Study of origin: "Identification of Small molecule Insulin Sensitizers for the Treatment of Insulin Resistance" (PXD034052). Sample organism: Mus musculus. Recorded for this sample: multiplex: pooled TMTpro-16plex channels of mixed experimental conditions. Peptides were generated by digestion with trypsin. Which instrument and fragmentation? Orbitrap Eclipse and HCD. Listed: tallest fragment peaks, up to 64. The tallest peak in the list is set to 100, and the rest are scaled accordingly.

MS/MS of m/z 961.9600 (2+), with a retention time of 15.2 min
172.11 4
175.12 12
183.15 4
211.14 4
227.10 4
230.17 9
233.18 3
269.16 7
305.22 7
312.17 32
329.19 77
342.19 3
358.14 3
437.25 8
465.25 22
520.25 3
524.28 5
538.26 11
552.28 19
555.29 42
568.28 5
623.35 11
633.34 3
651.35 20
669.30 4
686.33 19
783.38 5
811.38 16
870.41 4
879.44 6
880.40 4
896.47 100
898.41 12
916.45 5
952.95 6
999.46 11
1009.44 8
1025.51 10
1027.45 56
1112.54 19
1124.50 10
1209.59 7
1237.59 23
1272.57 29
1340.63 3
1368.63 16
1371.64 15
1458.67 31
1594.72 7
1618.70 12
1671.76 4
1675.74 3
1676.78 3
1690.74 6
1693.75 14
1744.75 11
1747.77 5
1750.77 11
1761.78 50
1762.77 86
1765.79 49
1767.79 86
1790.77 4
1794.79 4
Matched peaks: y1 +R (175.12), y3 +PG (329.19), y5 +PE (555.29), y6 +M (686.33), y8 +PI (896.47), y9 +E (1025.51), y10 +S (1112.54), y11 +C(+57.02) (1272.57), y12 +V (1371.64), y13 +S (1458.67), b1 +(+304.21)-C(+57.02) (465.25), b2 +S (552.28), b3 +V (651.35), b4 +C(+57.02) (811.38), b5 +S (898.41), b6 +E (1027.45), b7 +P (1124.50), b8 +I (1237.59), b9 +M (1368.63), b11 +PE (1594.72), y3-NH3 (312.17), y5-NH3 (538.26), y6-NH3 (669.30), y8-NH3 (879.44), b3-H2O (633.34), b5-H2O (880.40), b6-H2O (1009.44), a1 (437.25), a2 (524.28), a3 (623.35), a4 (783.38), a5 (870.41), a6 (999.46), a8 (1209.59), a9 (1340.63), parent-H2O++ (952.95), internal-PI-CO (183.15), internal-PI (211.14), internal-EP (227.10), internal-PIM (342.19), internal-MPE (358.14), internal-PIMPE (568.28), tag ion (305.22)
ID: (+304.21)-C(+57.02)SVC(+57.02)SEPIMPEPGR
Estimated confidence: 0.99
Monoisotopic mass: 1921.9021 Da
Error: +1.7 ppm
Cleavages seen: 11 of 13
From protein: Zyxin (Zyx, Q62523)
Protein positions: 496-509
Order taken from the database: P10-E11, P12-G13